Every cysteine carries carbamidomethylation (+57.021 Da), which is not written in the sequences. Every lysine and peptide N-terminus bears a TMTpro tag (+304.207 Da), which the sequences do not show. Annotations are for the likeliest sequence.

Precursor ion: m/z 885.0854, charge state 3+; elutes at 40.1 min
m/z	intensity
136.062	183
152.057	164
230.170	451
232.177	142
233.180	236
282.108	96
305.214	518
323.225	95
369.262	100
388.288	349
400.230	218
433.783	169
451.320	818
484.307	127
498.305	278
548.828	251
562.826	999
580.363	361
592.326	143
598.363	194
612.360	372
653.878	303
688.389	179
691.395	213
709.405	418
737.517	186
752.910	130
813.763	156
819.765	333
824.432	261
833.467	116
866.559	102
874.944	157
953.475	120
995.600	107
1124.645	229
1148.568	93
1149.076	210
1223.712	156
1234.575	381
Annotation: 305.214 -> tag ion | 369.262 -> b1^2 | 433.783 -> b2^2 | 451.320 -> y1 | 498.305 -> b3^2 | 562.826 -> b4^2 | 580.363 -> y2 | 612.360 -> b5^2 | 653.878 -> b6-98^2 | 691.395 -> y3-18 | 709.405 -> y3 | 737.517 -> b1 | 824.432 -> y4 | 866.559 -> b2 | 953.475 -> y5 | 995.600 -> b3 | 1124.645 -> b4 | 1223.712 -> b5
Top candidate: KEEEVT[+79.9663]S[+79.9663]EEDEEK
Estimated confidence: almost certain, 99%
Next best: none
Formula: C87[13C]21H178N18[15N]6O47P2
Mass error: +2.5 ppm
Source protein: DNA-directed RNA polymerase III subunit RPC7-like (Polr3gl, Q8R0C0)
Residues: 157-169
Taxon: Mus musculus
Measured neutral mass: 2652.234 Da

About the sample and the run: Sample origin: Mus musculus. Sample details: run type: fraction series; material: leukemia cells from xenograft; health: CRLF2-rearranged Ph-like B-cell acute lymphoblastic leukemia; treatment: ruxolitinib in vivo; extract: TiO2 phosphopeptide enrichment; mixed channels: ruxolitinib 0, 3, 7, 28, 56 days in two xenograft models; fraction: 12. Digestion enzyme: trypsin. Recorded with HCD fragmentation (instrument: Q Exactive HF).